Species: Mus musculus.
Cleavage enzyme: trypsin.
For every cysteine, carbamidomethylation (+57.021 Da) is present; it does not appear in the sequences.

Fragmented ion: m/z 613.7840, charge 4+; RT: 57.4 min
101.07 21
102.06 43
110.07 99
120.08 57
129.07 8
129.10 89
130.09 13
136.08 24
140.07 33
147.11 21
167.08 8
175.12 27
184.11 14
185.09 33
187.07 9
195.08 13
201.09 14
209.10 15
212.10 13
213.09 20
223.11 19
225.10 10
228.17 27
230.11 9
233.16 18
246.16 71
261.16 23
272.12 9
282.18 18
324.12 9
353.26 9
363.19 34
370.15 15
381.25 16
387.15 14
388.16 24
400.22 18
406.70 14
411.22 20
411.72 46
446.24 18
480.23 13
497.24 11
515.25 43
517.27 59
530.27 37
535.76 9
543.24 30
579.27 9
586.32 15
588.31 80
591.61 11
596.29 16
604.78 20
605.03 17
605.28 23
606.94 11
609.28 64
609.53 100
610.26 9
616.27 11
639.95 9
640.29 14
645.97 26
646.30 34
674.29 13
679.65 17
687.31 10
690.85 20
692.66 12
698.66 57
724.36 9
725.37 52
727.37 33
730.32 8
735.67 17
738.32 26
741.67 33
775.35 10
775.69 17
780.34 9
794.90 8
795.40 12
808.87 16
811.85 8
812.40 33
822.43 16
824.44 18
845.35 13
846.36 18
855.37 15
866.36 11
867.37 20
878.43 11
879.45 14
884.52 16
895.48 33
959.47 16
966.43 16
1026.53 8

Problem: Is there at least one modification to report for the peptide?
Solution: No.

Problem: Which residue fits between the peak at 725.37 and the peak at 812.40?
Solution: Subtraction gives 87.03, which matches the residue mass of serine (S) (87.03).

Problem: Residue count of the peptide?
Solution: Its length is 22 residues.

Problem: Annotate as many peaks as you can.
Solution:
- 175.12: y1 +R
- 246.16: y2 +A
- 446.24: y4 +AE
- 517.27: y5 +A
- 588.31: y6 +A
- 725.37: y7 +H
- 363.19: y7++
- 812.40: y8 +S
- 406.70: y8++
- 959.47: y9 +F
- 480.23: y9++
- 808.87: y15++
- 591.61: y16+++ +R
- 645.97: y17+++ +Y
- 679.65: y18+++ +T
- 698.66: y19+++ +G
- 741.67: y20+++ +E
- 775.35: y21+++ +T
- 230.11: b2 +QT
- 535.76: y10-NH3++
- 212.10: b2-H2O
- 213.09: b2-NH3
- 610.26: b11-NH3++
- 674.29: b12-H2O++
- 738.32: b13-H2O++
- 811.85: b14-H2O++
- 855.37: b15-H2O++
- 101.07: a1
- 609.28: p-H2O++++
- 609.53: p-NH3++++
- 167.08: internal PS-H2O
- 185.09: internal PS
- 187.07: internal EG
- 201.09: internal AE
- 209.10: internal HA
- 225.10: internal SH
- 272.12: internal PSS
- 387.15: internal EEQ
- 102.06: imm. E
- 110.07: imm. H
- 120.08: imm. F
- 136.08: imm. Y
- 646.30: y17+++ isotope
- 775.69: y21+++ isotope

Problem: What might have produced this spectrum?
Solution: QTEGTYRPSSEEQFSHAAAEAR
Reliability: very strong
Competing matches: none